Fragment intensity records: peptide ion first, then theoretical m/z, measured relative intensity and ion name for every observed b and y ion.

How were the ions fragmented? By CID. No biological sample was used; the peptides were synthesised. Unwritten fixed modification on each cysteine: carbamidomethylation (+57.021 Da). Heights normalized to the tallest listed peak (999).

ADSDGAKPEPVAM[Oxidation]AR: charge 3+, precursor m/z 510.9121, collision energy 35
```
175.119 [10] [y(1)]
187.071 [90] [b(2)]
197.099 [10] [y(3)++]
232.618 [30] [y(4)++]
246.156 [20] [y(2)]
274.103 [30] [b(3)]
330.679 [480] [y(6)++]
371.672 [100] [b(8)++]
389.130 [60] [b(4)]
393.191 [40] [y(3)]
436.193 [60] [b(9)++]
443.726 [130] [y(8)++]
446.152 [20] [b(5)]
464.229 [280] [y(4)]
484.720 [50] [b(10)++]
517.189 [30] [b(6)]
534.254 [80] [b(11)++]
543.292 [80] [y(10)++]
563.297 [100] [y(5)]
571.803 [589] [y(11)++]
629.316 [240] [y(12)++]
645.284 [70] [b(7)]
660.350 [160] [y(6)]
672.832 [999] [y(13)++]
730.346 [60] [y(14)++]
789.392 [20] [y(7)]
871.379 [100] [b(9)]
886.445 [20] [y(8)]
```

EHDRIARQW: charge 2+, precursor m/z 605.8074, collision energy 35
```
415.243 [833] [y(6)++]
439.733 [200] [b(7)++]
472.757 [67] [y(7)++]
489.257 [67] [y(3)]
503.762 [433] [b(8)++]
538.237 [33] [b(4)]
541.286 [999] [y(8)++]
560.294 [100] [y(4)]
673.378 [100] [y(5)]
829.479 [33] [y(6)]
878.459 [67] [b(7)]
```

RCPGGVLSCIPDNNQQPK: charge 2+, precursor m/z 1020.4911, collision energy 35
```
317.139 [20] [b(2)]
372.224 [20] [y(3)]
528.235 [20] [b(5)]
599.297 [60] [b(11)++]
614.326 [30] [y(5)]
627.303 [80] [b(6)]
713.832 [30] [b(13)++]
728.369 [519] [y(6)]
740.387 [190] [b(7)]
770.853 [10] [b(14)++]
827.419 [100] [b(8)]
834.883 [50] [b(15)++]
843.396 [50] [y(7)]
862.425 [20] [y(16)++]
898.912 [120] [b(16)++]
940.448 [669] [y(8)]
942.441 [30] [y(17)++]
947.438 [30] [b(17)++]
987.450 [220] [b(9)]
1053.532 [60] [y(9)]
1100.534 [999] [b(10)]
1197.587 [30] [b(11)]
1213.563 [40] [y(10)]
1300.595 [100] [y(11)]
1312.614 [769] [b(12)]
1413.679 [50] [y(12)]
1426.657 [90] [b(13)]
1512.748 [20] [y(13)]
1540.699 [60] [b(14)]
1668.758 [120] [b(15)]
1723.843 [80] [y(16)]
1796.817 [380] [b(16)]
1883.874 [10] [y(17)]
```

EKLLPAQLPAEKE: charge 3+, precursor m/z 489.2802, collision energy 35
```
148.060 [10] [y(1)]
258.145 [20] [b(2)]
276.155 [20] [y(2)]
287.148 [509] [y(5)++]
326.705 [10] [b(6)++]
343.690 [80] [y(6)++]
390.734 [150] [b(7)++]
405.198 [20] [y(3)]
407.719 [50] [y(7)++]
443.237 [10] [y(8)++]
447.276 [719] [b(8)++]
476.235 [20] [y(4)]
531.321 [10] [b(10)++]
548.306 [20] [y(10)++]
573.288 [999] [y(5)]
595.843 [50] [b(11)++]
604.848 [20] [y(11)++]
652.403 [30] [b(6)]
659.890 [130] [b(12)++]
668.895 [20] [y(12)++]
686.372 [140] [y(6)]
780.461 [130] [b(7)]
814.430 [20] [y(7)]
893.545 [120] [b(8)]
```

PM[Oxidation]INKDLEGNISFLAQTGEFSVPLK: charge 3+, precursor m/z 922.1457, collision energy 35
```
357.250 [270] [y(3)]
358.180 [30] [b(3)]
456.318 [90] [y(4)]
472.222 [20] [b(4)]
543.350 [50] [y(5)]
600.317 [20] [b(5)]
621.313 [20] [b(11)++]
645.359 [10] [y(12)++]
664.829 [30] [b(12)++]
690.419 [60] [y(6)]
715.344 [10] [b(6)]
718.893 [20] [y(13)++]
738.364 [40] [b(13)++]
762.409 [20] [y(14)++]
794.906 [90] [b(14)++]
818.951 [200] [y(15)++]
819.461 [20] [y(7)]
828.428 [100] [b(7)]
830.424 [90] [b(15)++]
876.483 [190] [y(8)]
894.453 [160] [b(16)++]
904.483 [80] [y(17)++]
944.977 [100] [b(17)++]
957.471 [20] [b(8)]
973.488 [30] [b(18)++]
977.530 [110] [y(9)]
1014.492 [20] [b(9)]
1025.546 [20] [y(19)++]
1038.009 [90] [b(19)++]
1105.589 [100] [y(10)]
1111.544 [70] [b(20)++]
1128.535 [20] [b(10)]
1147.107 [60] [y(21)++]
1155.060 [240] [b(21)++]
1176.626 [120] [y(11)]
1204.129 [10] [y(22)++]
1204.594 [999] [b(22)++]
1241.620 [30] [b(11)]
1253.120 [20] [b(23)++]
1260.671 [20] [y(23)++]
1289.710 [60] [y(12)]
1309.662 [80] [b(24)++]
1328.651 [20] [b(12)]
1436.778 [20] [y(13)]
1475.720 [20] [b(13)]
1523.810 [30] [y(14)]
1588.804 [10] [b(14)]
1659.841 [20] [b(15)]
```

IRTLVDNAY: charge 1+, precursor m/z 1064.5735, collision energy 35
```
484.324 [10] [b(4)]
583.393 [40] [b(5)]
698.420 [999] [b(6)]
795.388 [20] [y(7)]
812.462 [60] [b(7)]
883.500 [50] [b(8)]
```